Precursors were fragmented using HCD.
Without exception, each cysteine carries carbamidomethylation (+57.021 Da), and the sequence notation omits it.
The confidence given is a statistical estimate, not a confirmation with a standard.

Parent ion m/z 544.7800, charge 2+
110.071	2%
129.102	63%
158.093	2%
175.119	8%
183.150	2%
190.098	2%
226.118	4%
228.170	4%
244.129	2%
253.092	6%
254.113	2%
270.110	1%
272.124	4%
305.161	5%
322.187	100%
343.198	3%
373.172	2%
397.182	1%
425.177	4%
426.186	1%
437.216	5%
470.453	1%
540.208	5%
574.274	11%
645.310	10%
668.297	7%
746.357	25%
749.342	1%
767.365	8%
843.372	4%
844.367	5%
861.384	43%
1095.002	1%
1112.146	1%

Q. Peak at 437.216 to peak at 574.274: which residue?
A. A residue mass of 137.059, that of histidine (H), matches the observed gap of 137.058.

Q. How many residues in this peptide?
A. The peptide has 9 residues.

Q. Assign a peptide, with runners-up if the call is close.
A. VKDTAHDFR
Posterior probability: 99%
Runners-up: none found

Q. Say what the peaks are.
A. 175.119 = y1, 322.187 = y2, 437.216 = y3, 574.274 = y4, 645.310 = y5, 746.357 = y6, 861.384 = y7, 228.170 = b2, 343.198 = b3, 767.365 = b7, 158.093 = y1-NH3, 305.161 = y2-NH3, 843.372 = y7-H2O, 244.129 = internal-KD, 253.092 = internal-HD, 425.177 = internal-DTAH, 110.071 = imm. H

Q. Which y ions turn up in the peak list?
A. y1, y2, y3, y4, y5, y6 and y7.